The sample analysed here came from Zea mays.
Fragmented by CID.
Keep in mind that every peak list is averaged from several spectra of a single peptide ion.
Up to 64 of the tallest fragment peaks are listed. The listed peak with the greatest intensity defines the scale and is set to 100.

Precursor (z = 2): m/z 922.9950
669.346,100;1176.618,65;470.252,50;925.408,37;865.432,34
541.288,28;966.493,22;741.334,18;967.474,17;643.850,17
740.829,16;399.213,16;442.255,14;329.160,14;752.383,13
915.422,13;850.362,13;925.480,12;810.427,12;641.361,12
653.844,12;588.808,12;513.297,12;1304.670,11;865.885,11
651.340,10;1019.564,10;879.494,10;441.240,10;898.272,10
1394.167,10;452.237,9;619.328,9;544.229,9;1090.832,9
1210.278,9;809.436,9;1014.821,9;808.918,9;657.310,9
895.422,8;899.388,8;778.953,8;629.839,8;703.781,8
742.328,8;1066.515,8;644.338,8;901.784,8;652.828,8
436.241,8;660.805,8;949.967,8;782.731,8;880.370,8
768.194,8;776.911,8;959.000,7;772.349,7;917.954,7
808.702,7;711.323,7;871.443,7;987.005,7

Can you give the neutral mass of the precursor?
(m/z − 1.00728) × 2 = 1843.975 Da.

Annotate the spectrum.
399.213 = b4, 442.255 = a5, 452.237 = b5-H2O, 470.252 = b5, 513.297 = a6, 541.288 = b6, 588.808 = y10++, 651.340 = b7-H2O, 652.828 = y11++, 669.346 = b7, 752.383 = y14++, 808.918 = y15++, 865.432 = y7, 966.493 = y8, 1304.670 = y11

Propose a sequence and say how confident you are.
DLIGAAQPITPVM(+15.99)LDFK, near certain

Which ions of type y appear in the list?
y7, y8, y10, y11, y14 and y15.

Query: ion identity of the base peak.
That peak, m/z 669.346, is b7: the first 7 residues (DLIGAAQ), charge 1+.

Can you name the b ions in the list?
b4, b5, b6 and b7.